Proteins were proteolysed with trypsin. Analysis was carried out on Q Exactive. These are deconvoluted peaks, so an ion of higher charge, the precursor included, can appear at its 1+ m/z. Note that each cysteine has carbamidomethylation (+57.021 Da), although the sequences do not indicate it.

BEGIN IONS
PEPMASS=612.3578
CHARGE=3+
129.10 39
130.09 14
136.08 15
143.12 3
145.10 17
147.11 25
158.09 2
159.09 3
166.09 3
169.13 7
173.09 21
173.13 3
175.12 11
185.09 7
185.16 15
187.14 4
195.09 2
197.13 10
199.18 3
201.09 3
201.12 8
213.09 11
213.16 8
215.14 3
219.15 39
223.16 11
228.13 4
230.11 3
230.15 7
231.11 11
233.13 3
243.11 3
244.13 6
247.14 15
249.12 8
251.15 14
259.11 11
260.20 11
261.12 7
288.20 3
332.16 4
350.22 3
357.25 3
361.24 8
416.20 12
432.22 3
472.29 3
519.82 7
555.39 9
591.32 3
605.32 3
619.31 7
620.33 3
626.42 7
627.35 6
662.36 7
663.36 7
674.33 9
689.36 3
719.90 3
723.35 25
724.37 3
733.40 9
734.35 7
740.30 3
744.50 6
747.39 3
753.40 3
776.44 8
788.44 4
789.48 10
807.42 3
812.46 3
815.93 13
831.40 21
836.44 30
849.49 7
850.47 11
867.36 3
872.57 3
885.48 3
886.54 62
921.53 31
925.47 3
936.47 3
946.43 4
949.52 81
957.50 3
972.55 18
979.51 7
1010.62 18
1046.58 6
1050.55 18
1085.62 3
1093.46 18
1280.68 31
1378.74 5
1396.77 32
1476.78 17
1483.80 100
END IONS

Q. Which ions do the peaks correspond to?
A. 147.11 is y1 +K, 260.20 is y2 +L, 555.39 is y5 +PVV, 626.42 is y6 +A, 789.48 is y7 +Y, 886.54 is y8 +P, 849.49 is y15^2, 195.09 is b2 +HG, 723.35 is b6, 836.44 is b7 +L, 949.52 is b8 +L, 1046.58 is b9 +P, 605.32 is b10^2 +Y, 1280.68 is b11 +A, 689.36 is b12^2 +P, 788.44 is b14^2 +VV, 129.10 is y1-H2O, 130.09 is y1-NH3, 921.53 is a8, 332.16 is int. PYA, 627.35 is int. PYAPVV, 136.08 is imm. Y

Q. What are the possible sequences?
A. HGKREDLLPYAPVVLK, probability 99%

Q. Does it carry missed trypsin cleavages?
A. 2 altogether: after K3 and R4.